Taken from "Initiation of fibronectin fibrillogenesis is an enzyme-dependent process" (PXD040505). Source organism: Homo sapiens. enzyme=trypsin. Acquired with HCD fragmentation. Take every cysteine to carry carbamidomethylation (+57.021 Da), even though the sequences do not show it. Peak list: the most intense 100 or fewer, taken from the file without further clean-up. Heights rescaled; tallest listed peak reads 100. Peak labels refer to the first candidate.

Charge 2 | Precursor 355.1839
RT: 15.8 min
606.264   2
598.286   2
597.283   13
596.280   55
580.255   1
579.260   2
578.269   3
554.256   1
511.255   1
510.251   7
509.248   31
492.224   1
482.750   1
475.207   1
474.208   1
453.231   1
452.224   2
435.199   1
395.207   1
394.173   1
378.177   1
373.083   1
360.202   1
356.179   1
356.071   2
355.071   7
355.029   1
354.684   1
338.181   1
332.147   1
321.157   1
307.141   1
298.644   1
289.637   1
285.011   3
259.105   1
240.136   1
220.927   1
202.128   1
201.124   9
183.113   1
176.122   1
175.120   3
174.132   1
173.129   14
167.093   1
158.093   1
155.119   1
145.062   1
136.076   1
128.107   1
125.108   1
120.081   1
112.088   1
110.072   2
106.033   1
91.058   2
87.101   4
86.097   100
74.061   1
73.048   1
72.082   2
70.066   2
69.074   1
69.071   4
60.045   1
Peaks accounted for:
mz,ion
60.045,S immonium
86.097,L/I immonium
87.101,L/I immonium 13C
112.088,R-NH3 immonium
136.076,Y immonium
145.062,internal SG
158.093,y1-NH3
173.129,a2
174.132,a2 13C
175.120,y1
176.122,y1 13C
183.113,b2-H2O
201.124,b2
202.128,b2 13C
240.136,b3-H2O
259.105,internal SGGG
289.637,y6-H2O^2
298.644,y6^2
321.157,y2-NH3
338.181,y2
378.177,y3-NH3
395.207,y3
435.199,y4-NH3
452.224,y4
453.231,y4 13C
492.224,y5-NH3
509.248,y5
510.251,y5 13C
511.255,y5 13C2
578.269,y6-H2O
596.280,y6
597.283,y6 13C
598.286,y6 13C2
Rank 1: ISGGGYR
Chance of being right: 98%
Modifications: none | Elemental formula: C30H48N10O10 | Mass error: -3.2 ppm | Explained intensity: 88% | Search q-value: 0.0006 | Protein's organism: Homo sapiens | Neutral mass: 708.353 Da | Cleavage: one end was not made by the enzyme | Residues the ladder does not order: none